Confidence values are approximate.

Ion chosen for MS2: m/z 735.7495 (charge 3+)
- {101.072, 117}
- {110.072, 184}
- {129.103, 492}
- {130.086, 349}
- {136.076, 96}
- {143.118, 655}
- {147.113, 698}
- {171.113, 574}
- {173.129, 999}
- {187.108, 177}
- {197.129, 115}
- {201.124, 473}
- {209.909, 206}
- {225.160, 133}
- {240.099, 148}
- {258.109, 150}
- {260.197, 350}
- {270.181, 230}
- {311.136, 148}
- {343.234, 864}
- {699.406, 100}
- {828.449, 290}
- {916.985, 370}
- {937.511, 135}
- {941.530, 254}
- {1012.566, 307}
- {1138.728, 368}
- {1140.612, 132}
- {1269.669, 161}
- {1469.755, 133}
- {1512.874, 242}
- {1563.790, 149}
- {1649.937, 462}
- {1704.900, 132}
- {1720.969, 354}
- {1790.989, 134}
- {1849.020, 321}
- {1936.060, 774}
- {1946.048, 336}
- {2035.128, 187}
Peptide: GLVSGAAHSTADTVRPALQIIK - near certain, 99%
Theoretical neutral mass: 2204.2277 Da | Mass error: -0.5 ppm | Explained intensity: 78% | Bonds covered: 12 of 21 | Protein match: Phosphate acetyltransferase (pta, P39646) | Taxon: Bacillus subtilis | Precursor neutral mass: 2204.227 Da
Fragment annotation: 173.129 (internal TV-CO), 343.234 (y6++), 1936.060 (y19+), 147.113 (y1+), 143.118 (a2+), 171.113 (b2+), 129.103 (y1-H2O+), 201.124 (internal TV), 1649.937 (y15+), 916.985 (b19++), 1138.728 (y10+), 1720.969 (y16+), 260.197 (y2+), 130.086 (y1-NH3+), 1946.048 (b20+), 1849.020 (y18+), 1512.874 (y14+), 270.181 (b3+), 2035.128 (y20+), 110.072 (H immonium), 187.108 (internal VS), 1704.900 (b18+), 101.072 (Q immonium)

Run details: The sample analysed here came from Bacillus subtilis subsp. subtilis str. 168. Digest: trypsin. Tandem mass spectra were obtained on Q Exactive.